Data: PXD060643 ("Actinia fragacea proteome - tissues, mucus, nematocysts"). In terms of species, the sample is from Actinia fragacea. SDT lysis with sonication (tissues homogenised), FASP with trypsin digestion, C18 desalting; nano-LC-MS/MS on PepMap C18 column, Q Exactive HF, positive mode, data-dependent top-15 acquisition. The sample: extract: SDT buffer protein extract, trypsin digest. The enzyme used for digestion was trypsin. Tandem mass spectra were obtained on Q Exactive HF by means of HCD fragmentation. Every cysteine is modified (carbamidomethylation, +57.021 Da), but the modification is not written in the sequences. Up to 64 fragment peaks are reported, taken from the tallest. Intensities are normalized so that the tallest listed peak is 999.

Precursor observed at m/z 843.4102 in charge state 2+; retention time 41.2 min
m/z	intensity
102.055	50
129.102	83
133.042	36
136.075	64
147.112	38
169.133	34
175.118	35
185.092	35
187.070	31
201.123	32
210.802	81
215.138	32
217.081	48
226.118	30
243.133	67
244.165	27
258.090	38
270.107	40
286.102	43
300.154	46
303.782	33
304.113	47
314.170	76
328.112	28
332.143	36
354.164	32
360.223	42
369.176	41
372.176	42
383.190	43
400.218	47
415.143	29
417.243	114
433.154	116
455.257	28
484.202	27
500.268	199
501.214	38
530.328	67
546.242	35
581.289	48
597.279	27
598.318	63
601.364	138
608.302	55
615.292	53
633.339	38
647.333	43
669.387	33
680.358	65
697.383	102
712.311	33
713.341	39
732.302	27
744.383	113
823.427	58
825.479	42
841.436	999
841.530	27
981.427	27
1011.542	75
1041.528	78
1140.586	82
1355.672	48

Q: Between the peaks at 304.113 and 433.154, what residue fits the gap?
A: The peaks are 129.041 apart, matching glutamate (E) with residue mass 129.043.

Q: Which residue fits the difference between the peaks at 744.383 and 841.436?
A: The residue matching the gap of 97.053 is proline (P), residue mass 97.053.

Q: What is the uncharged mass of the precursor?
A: 1684.806 Da = 2 × (m/z − 1.00728).

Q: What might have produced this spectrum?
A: SSEEIEGLPPGGGLESK (confidence 99%)

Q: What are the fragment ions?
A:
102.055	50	imm. E
129.102	83	y1-H2O
133.042	36	?
136.075	64	?
147.112	38	y1
169.133	34	?
175.118	35	?
185.092	35	?
187.070	31	?
201.123	32	?
210.802	81	?
215.138	32	?
217.081	48	?
226.118	30	?
243.133	67	?
244.165	27	?
258.090	38	?
270.107	40	?
286.102	43	b3-H2O
300.154	46	internal-IEG
303.782	33	?
304.113	47	b3
314.170	76	?
328.112	28	?
332.143	36	?
354.164	32	internal-EEI-H2O
360.223	42	?
369.176	41	?
372.176	42	internal-EEI
383.190	43	?
400.218	47	?
415.143	29	b4-H2O
417.243	114	?
433.154	116	b4
455.257	28	?
484.202	27	?
500.268	199	?
501.214	38	internal-EEIE
530.328	67	?
546.242	35	b5
581.289	48	?
597.279	27	?
598.318	63	?
601.364	138	?
608.302	55	?
615.292	53	?
633.339	38	?
647.333	43	y7
669.387	33	?
680.358	65	?
697.383	102	?
712.311	33	?
713.341	39	?
732.302	27	b7
744.383	113	y8
823.427	58	y9-H2O
825.479	42	?
841.436	999	y9
841.530	27	?
981.427	27	?
1011.542	75	y11
1041.528	78	?
1140.586	82	y12
1355.672	48	?

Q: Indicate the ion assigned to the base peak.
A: The identity of the m/z 841.436 peak is y9: the last 9 residues (PPGGGLESK), charge 1+.

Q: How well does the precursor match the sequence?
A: m/z calculated: 843.4151. Resulting error: -5.8 ppm.